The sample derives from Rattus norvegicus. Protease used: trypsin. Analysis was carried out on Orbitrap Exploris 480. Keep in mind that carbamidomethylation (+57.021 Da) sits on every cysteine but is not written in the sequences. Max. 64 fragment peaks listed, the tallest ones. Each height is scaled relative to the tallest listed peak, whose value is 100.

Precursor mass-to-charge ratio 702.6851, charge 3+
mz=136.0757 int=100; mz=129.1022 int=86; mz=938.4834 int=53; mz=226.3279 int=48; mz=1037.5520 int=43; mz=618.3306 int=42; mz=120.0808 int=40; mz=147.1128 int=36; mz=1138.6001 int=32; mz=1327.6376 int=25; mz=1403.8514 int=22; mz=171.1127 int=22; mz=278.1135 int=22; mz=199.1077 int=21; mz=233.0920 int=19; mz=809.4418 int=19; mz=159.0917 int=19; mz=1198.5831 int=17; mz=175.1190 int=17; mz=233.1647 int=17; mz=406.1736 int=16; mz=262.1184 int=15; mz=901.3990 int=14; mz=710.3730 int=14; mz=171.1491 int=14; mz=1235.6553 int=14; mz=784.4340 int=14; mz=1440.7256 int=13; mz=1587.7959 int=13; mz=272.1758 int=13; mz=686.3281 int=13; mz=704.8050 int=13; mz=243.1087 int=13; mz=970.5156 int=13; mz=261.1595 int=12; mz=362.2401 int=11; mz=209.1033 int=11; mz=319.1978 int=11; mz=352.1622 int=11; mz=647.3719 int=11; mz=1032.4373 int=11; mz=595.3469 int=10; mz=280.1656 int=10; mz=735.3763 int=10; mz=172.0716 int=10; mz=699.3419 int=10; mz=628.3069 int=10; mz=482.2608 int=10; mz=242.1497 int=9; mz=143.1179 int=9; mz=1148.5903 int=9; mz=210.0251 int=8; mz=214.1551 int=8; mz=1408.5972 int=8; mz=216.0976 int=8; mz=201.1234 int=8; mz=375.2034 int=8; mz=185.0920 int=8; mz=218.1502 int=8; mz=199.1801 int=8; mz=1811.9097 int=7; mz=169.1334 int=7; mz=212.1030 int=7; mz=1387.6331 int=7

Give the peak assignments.
y1 147.11, y3 362.24, y6 647.37, y7 784.43, y8 970.52, y11 1327.64, y12 1440.73, y13 1587.80, b2 278.11, b3 406.17, y1-H2O 129.10, y15-NH3 1811.91, internal-FIN 375.20, immonium F 120.08, immonium Y 136.08, immonium W 159.09

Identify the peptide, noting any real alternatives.
YNQLFINNEWHDAVSKK
Confidence: confident
Other contenders: none found

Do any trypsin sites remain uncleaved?
1 in total, after K16.

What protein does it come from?
Aldehyde dehydrogenase X, mitochondrial (Aldh1b1, Q66HF8), residues 38 to 54.

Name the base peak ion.
The ion immonium Y accounts for m/z 136.0757: the immonium ion of tyrosine.